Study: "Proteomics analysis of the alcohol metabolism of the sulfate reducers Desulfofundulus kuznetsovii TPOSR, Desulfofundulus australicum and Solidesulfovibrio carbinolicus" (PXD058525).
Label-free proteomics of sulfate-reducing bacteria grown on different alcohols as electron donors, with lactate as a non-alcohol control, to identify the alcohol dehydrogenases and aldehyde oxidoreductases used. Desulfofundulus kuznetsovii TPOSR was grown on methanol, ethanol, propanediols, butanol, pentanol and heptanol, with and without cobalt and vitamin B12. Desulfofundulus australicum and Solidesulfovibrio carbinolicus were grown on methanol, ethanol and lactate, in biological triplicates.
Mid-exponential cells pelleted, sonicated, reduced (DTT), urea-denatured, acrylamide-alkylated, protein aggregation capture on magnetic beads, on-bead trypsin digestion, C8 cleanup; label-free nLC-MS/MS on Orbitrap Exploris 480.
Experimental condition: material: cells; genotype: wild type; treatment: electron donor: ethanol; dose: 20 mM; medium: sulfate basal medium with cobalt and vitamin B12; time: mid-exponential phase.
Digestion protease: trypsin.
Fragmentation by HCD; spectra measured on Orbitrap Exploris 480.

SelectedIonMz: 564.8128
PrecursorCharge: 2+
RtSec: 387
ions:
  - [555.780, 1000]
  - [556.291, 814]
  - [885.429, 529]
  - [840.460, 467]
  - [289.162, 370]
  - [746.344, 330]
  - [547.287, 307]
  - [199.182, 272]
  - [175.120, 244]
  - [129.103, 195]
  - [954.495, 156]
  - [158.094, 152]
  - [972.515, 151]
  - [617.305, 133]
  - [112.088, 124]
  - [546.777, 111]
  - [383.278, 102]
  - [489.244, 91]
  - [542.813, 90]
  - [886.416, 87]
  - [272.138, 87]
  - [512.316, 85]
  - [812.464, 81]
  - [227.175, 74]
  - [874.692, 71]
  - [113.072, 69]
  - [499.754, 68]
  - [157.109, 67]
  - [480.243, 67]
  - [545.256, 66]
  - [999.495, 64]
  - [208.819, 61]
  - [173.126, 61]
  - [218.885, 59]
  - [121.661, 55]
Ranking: {"LIREQAEGGR": 0.99}
Modified residues: none; Chemical formula: C46H81N17O16; Explained intensity: 63%; Neutral mass: 1127.611 Da; Residues whose order the peaks leave open: A6-E7
Peak labels:
  556.291 prec-NH3(2+)
  885.429 y8-NH3
  840.460 b7
  289.162 y3
  746.344 y7
  199.182 a2
  175.120 y1
  954.495 b9
  158.094 y1-NH3
  617.305 y6
  112.088 imm. R-NH3
  383.278 b3
  489.244 y5
  272.138 y3-NH3
  512.316 b4
  812.464 a7
  227.175 b2
  499.754 y9-NH3(2+)
  157.109 y1-H2O